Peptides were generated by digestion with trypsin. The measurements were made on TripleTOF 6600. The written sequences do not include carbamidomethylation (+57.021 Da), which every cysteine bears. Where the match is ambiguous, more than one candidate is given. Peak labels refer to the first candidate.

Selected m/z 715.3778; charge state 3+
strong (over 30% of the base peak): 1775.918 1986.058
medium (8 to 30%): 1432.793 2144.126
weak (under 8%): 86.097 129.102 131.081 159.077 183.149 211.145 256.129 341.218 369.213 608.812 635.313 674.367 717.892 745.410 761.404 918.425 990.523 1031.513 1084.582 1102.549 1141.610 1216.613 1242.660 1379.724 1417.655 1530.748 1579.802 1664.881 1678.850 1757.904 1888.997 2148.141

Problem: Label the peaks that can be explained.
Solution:
m/z 1775.918: y17
m/z 1986.058: y19
m/z 2144.126: precursor
m/z 183.149: int PL-CO
m/z 1141.610: y11
m/z 1242.660: y12
m/z 211.145: int PL
m/z 1888.997: y18
m/z 674.367: y6
m/z 745.410: y7
m/z 1757.904: y17-H2O
m/z 369.213: b4
m/z 256.129: b3
m/z 159.077: b2
m/z 131.081: a2
m/z 1379.724: y13
m/z 1579.802: y15
m/z 1084.582: y10
m/z 1678.850: y16
m/z 635.313: int PVEAHT
m/z 86.097: immonium L/I
m/z 341.218: a4
m/z 129.102: y1-H2O

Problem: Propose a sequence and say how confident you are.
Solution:
1. SAPLPVEAHTGPELAGEELVK: high, 99%